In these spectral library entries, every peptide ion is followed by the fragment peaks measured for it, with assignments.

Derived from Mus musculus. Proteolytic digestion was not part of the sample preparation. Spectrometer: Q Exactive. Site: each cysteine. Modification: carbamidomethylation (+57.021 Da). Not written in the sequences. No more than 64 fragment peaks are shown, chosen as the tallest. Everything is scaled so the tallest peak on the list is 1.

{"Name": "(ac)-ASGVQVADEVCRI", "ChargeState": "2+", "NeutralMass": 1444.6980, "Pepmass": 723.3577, "data": [[101.071,0.12,"Q immonium"],[102.055,0.10,"E immonium"],[110.072,0.17],[120.081,0.17],[129.102,0.69],[136.075,0.21],[147.076,0.09],[155.081,0.15],[173.129,0.07],[175.119,0.08],[183.149,0.07],[185.092,0.07],[187.107,0.07],[197.128,0.06],[199.108,0.09],[200.139,0.09,"internal-VQ-28"],[201.123,0.10],[211.144,0.08],[213.087,0.07],[216.133,0.09],[225.171,0.08],[227.102,0.17],[228.134,0.14,"internal-VQ"],[240.097,0.62,"b3-18"],[244.129,0.13,"internal-SGV"],[253.165,0.07],[258.108,0.83,"b3"],[285.157,0.08,"internal-GVQ"],[288.202,0.16,"y2"],[311.171,0.07],[329.182,0.22,"a4"],[357.176,0.59,"b4"],[365.144,0.10],[372.187,0.10,"internal-SGVQ"],[423.198,0.06,"y7-17^2"],[429.270,0.10],[448.232,0.25,"y3"],[451.227,0.08],[454.229,0.10],[471.256,0.08],[485.235,0.11,"b5"],[547.303,0.21,"y4"],[563.260,0.06],[584.303,0.20,"b6"],[634.405,0.07],[651.430,0.58],[676.344,0.36,"y5"],[695.424,0.09],[706.388,0.29],[714.375,0.07],[749.319,0.07],[791.369,0.41,"y6"],[818.435,0.08],[830.385,0.07],[862.407,1.00,"y7"],[961.471,0.64,"y8"],[965.509,0.12],[1056.571,0.08],[1071.522,0.31,"y9-18"],[1072.510,0.23,"y9-17"],[1089.535,0.57,"y9"],[1185.667,0.08],[1191.602,0.31],[1280.743,0.09]]}
Match probability: 0.99

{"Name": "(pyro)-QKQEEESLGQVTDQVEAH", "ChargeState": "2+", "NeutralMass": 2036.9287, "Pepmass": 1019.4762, "data": [[101.069,0.14,"Q immonium"],[110.072,0.47,"H immonium"],[126.055,0.23],[129.102,0.31],[136.076,0.11],[138.055,0.29],[156.077,0.96,"y1"],[168.065,0.15],[186.075,0.13],[187.108,0.17],[204.086,0.45],[226.119,0.10],[240.134,0.17,"b2"],[258.108,0.15,"internal-QE"],[279.133,0.23],[327.166,0.18],[338.145,0.14,"y3-18"],[350.181,0.11,"b3-18"],[351.165,0.17,"b3-17"],[356.156,0.32,"y3"],[368.192,0.20,"b3"],[387.148,0.10,"internal-QEE"],[389.181,0.19],[417.200,0.10],[423.187,0.19],[453.221,0.53],[455.228,0.18,"y4"],[467.223,0.10],[479.225,0.14,"b4-18"],[480.212,0.10,"b4-17"],[497.233,0.23,"b4"],[537.232,0.11],[566.255,0.25,"y5-17"],[573.256,0.10],[580.311,0.20],[583.283,0.25,"y5"],[597.339,0.15],[605.292,0.36],[608.266,0.19,"b5-18"],[626.277,0.27,"b5"],[698.308,0.32,"y6"],[755.315,0.30,"b6"],[799.355,0.64,"y7"],[805.378,0.15],[812.389,0.13],[889.412,0.11],[898.427,0.38,"y8"],[905.411,0.13],[927.434,0.12,"a8"],[930.448,0.11],[937.427,0.14,"b8-18"],[955.435,0.23,"b8"],[1001.501,0.27],[1083.504,1.00,"y10"],[1140.499,0.13],[1196.586,0.24,"y11"],[1239.591,0.12,"b11"],[1283.620,0.43,"y12"],[1412.670,0.13,"y13"],[1455.638,0.11],[1522.733,0.35],[1580.829,0.66],[1994.900,0.11],[2019.914,0.65]]}
Match probability: 0.99

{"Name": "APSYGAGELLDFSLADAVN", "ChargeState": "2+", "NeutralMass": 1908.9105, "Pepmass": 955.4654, "data": [[101.071,0.10],[110.071,0.18],[120.081,0.72,"F immonium"],[129.102,0.58],[133.061,0.33,"y1"],[136.076,0.25,"Y immonium"],[143.118,0.11,"internal-AV-28"],[159.091,0.14],[166.086,0.09],[169.097,0.08,"b2"],[171.112,0.11,"internal-AV"],[173.129,0.14,"internal-SL-28"],[183.149,0.07],[185.092,0.07,"internal-PS"],[185.128,0.10,"internal-LA"],[187.071,0.20,"internal-GE"],[187.108,0.22],[187.144,0.09],[201.123,0.25,"internal-SL"],[203.103,0.08],[207.098,0.09],[215.103,0.09,"y2-17"],[215.139,0.10],[229.118,0.10,"internal-LD"],[232.129,0.31,"y2"],[235.106,0.09,"internal-FS"],[258.108,0.18,"internal-AGE"],[260.106,0.10],[286.139,0.12,"y3-17"],[300.155,0.23,"internal-GEL"],[311.170,0.08],[329.182,0.09],[332.123,0.29],[337.252,0.15],[357.176,0.10,"internal-ADAV"],[369.176,0.07],[371.193,0.08,"internal-AGEL"],[387.187,0.20,"internal-SLAD"],[433.189,0.09],[440.212,0.09],[445.206,0.11],[458.222,0.09],[462.267,0.27],[476.214,0.07,"b5"],[534.255,0.10],[547.251,0.09,"b6"],[662.271,0.09],[733.309,0.18,"b8"],[775.363,0.08],[828.385,0.08,"b9-18"],[846.396,0.31,"b9"],[888.445,0.09],[941.474,0.11,"b10-18"],[959.481,0.53,"b10"],[1074.508,0.62,"b11"],[1203.583,0.07],[1221.584,0.26,"b12"],[1272.572,0.07],[1290.603,1.00,"b13-18"],[1308.606,0.37,"b13"],[1375.689,0.07],[1403.678,0.32,"b14-18"],[1492.724,0.07,"b15"],[2282.185,0.07]]}
Match probability: 0.98

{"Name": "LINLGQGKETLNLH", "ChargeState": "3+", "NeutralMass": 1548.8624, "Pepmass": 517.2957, "data": [[102.055,0.16,"E immonium"],[104.053,0.16],[110.071,0.44,"H immonium"],[120.081,0.40],[129.102,0.53],[133.032,0.12],[136.075,0.11],[143.117,0.07],[150.058,0.27],[156.076,0.86,"y1"],[171.113,0.09],[175.118,0.06],[183.112,0.08],[197.128,0.05],[199.180,0.95,"a2"],[200.139,0.33],[201.123,0.08],[215.138,0.08],[227.175,0.20,"b2"],[228.134,0.25],[229.154,0.19],[269.160,0.12,"y2"],[286.139,0.11],[341.217,0.10,"b3"],[371.229,0.08],[383.201,0.08,"y3"],[463.271,0.08],[496.292,0.06,"y4"],[537.314,0.05],[574.866,0.07],[597.332,0.12,"y5"],[628.291,0.05],[718.920,0.08],[719.400,0.05],[726.380,0.11,"y6"],[828.422,0.06],[911.490,0.20,"y8"],[941.503,0.07],[1021.534,0.10,"y9-18"],[1050.663,0.13],[1055.555,0.05],[1079.553,0.07,"y10-17"],[1096.572,0.48,"y10"],[1149.729,0.37],[1168.632,0.08],[1209.654,0.24,"y11"],[1219.640,0.07],[1262.810,0.30],[1264.762,0.11],[1306.672,0.18,"y12-17"],[1321.778,0.23],[1323.696,0.60,"y12"],[1377.841,0.30],[1421.776,0.09],[1434.858,1.00],[1438.784,0.31],[1539.822,0.10],[1547.941,0.25],[1550.798,0.08],[1567.821,0.32],[1686.914,0.18],[1714.886,0.10],[1815.932,0.08],[1843.936,0.11]]}
Match probability: 0.99